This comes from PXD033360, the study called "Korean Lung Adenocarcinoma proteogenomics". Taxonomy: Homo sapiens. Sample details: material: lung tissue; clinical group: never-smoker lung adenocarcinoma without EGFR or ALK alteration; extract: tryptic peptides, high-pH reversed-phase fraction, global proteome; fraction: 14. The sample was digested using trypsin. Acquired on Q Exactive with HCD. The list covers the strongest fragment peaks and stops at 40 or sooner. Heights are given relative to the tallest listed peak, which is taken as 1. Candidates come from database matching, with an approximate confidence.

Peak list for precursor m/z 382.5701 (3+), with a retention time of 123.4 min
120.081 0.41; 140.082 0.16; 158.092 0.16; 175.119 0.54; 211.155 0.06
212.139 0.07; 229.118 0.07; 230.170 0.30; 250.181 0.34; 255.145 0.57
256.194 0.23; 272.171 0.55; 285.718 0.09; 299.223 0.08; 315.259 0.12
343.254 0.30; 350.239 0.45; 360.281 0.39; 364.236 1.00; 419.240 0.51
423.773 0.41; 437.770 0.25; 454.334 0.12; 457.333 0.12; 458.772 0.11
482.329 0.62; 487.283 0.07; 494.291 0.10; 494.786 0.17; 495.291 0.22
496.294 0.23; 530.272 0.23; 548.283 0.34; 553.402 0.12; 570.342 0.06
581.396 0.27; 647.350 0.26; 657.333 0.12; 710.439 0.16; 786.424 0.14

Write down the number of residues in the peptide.
A total of 7 residues.

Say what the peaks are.
175.119	y1
272.171	y2
419.240	y3
548.283	y4
647.350	y5
343.254	b1
250.181	b2++
364.236	b4++
437.770	b5++
158.092	y1-NH3
255.145	y2-NH3
530.272	y4-H2O
786.424	y6-NH3
482.329	b2-NH3
581.396	b3-NH3
710.439	b4-NH3
315.259	a1
229.118	internal-VE
120.081	immonium F
230.170	cleaved tag

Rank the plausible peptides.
{"(tmt)-LRVEFPR": 0.99}